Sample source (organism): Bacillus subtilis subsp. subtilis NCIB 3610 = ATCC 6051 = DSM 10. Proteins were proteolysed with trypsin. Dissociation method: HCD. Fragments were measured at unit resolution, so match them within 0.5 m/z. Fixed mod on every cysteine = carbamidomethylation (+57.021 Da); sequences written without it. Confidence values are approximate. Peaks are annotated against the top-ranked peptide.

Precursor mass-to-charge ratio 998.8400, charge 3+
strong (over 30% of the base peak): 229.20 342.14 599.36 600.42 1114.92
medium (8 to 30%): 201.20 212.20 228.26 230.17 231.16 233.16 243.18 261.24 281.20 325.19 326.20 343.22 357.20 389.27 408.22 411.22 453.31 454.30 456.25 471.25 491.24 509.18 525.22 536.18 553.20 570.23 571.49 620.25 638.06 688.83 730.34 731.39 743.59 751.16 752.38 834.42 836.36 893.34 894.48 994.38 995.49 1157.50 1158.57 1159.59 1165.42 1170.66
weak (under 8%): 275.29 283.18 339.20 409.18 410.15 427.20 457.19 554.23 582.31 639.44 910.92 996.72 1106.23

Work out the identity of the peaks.
b2	229.20
y5	599.36
y5 isotope	600.42
b3	342.14
a2	201.20
y8	994.38
b10-NH3	1158.57
y9	1157.50
y6	730.34
b5-NH3	553.20
b5	570.23
y3	389.27
y8 isotope	995.49
b4	456.25
y7	893.34
b10-NH3 isotope	1159.59
y7 isotope	894.48
y5-NH3	582.31
y2	275.29
b5-NH3 isotope	554.23

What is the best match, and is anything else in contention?
* VELNNPTPYFTELTAFYTYMPINKK, probability 99%

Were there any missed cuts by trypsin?
1, C-terminal to K24.

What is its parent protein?
Oligopeptide ABC transporter periplasmic oligopeptide-binding protein OppA (oppA, A0A165B611), residues 172 to 196.

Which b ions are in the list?
b2, b3, b4 and b5.